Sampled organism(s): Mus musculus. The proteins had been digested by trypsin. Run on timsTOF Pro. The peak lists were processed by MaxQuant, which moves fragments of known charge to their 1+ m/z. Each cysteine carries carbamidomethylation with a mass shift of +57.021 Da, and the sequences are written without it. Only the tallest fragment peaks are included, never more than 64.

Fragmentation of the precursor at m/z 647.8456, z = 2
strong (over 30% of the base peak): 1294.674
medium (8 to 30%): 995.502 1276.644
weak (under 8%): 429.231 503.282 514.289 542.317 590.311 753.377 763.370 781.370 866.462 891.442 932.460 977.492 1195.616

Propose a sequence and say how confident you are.
VK(lac)ELYSLNEK
Estimated probability: 0.90

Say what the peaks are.
mz,ion
995.502,y8
1195.616,y9
590.311,y5
753.377,y6
866.462,y7
429.231,b3
542.317,b4
503.282,y4
977.492,y8-H2O

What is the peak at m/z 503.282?
The peak at m/z 503.282 is assigned to y4, which represents the last 4 residues (LNEK), charge 1+.

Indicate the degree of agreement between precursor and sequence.
Calculated m/z: 647.8481; error: -3.8 ppm.